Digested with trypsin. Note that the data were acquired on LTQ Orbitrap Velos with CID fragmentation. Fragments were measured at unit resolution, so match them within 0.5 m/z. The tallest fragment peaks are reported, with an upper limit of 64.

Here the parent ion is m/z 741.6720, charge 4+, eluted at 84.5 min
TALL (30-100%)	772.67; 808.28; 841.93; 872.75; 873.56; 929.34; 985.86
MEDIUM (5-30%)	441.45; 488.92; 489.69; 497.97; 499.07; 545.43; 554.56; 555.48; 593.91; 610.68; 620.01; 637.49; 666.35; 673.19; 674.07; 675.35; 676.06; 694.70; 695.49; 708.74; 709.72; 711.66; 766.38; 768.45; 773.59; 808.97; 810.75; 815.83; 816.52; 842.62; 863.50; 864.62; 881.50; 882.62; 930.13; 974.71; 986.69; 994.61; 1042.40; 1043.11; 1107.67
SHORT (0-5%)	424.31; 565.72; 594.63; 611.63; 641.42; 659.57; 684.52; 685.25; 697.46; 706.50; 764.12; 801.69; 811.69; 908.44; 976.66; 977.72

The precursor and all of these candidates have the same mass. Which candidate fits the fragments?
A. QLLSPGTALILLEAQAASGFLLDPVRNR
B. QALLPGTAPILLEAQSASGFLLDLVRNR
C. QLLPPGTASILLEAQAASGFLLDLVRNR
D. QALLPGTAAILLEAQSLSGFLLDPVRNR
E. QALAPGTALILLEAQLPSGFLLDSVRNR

A

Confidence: 0.99
Ions assigned:
641.42	y5
593.91	y10^2+
637.49	y11^2+
673.19	y12^2+
772.67	y14^2+
808.28	y15^2+
872.75	y16^2+
929.34	y17^2+
985.86	y18^2+
1042.40	y19^2+
841.93	y24^3+
697.46	b7
768.45	b8
881.50	b9
441.45	b9^2+
994.61	b10
497.97	b10^2+
1107.67	b11
554.56	b11^2+
424.31	b4-H2O
863.50	b9-H2O or y16-H2O^2+
882.62	b9 isotope